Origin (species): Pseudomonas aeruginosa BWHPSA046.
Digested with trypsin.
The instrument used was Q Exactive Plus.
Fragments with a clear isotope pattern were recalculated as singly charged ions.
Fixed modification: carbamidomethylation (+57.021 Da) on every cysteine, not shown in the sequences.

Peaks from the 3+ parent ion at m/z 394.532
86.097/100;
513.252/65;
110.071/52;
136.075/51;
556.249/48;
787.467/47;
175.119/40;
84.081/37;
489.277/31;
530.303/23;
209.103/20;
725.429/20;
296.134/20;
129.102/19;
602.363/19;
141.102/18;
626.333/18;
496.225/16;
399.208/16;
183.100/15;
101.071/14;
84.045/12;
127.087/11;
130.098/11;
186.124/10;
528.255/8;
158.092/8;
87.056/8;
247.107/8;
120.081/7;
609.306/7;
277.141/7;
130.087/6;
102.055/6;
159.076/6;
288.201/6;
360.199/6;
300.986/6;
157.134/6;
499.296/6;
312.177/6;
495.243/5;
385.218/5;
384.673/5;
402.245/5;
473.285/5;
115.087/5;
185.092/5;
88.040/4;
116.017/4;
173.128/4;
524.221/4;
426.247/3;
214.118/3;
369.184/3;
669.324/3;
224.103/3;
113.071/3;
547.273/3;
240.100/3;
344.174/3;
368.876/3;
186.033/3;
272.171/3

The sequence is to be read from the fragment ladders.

For precursor m/z 394.532 and charge 3+: neutral mass 1180.574 Da.

y series from the C-terminal end, starting value H2O + H+ (19.018):
y1 175.119: +156.101 = R
y2 312.177: +137.058 = H
y3 399.208: +87.031 = S
y4 513.252: +114.044 = N
y5 626.333: +113.081 = L/I
From: last y ion; to: whole peptide (MH+); difference: 555.25 = a gap, not read here

b series, reading in from the N-terminus, initial value a proton (1.007):
b2 209.103: +208.096 = tentatively A + H, order unknown
b3 296.134: +87.031 = S
b5 556.249: +260.115 = tentatively L/I + M(+15.99), or P + Y, order unknown

So far the sequence reads <208.096>S<260.115>LNSHR, with masses in place of the unread parts. Each L may be isoleucine.

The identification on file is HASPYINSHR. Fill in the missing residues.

The gap of 208.096 is HA, calculated 208.096.
The gap of 260.115 is PY, calculated 260.116.
Whole peptide: calculated 1180.574 Da, measured 1180.574.

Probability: 99%
Fragment ions: 86.097: imm(L/I); 87.056: imm(N); 110.071: imm(H); 136.075: imm(Y); 158.092: y1-NH3; 159.076: AS internal; 175.119: y1; 185.092: SP internal; 209.103: b2; 296.134: b3; 312.177: y2; 399.208: y3; 495.243: y4-H2O; 496.225: y4-NH3; 513.252: y4; 528.255: a5; 556.249: b5; 609.306: y5-NH3; 626.333: y5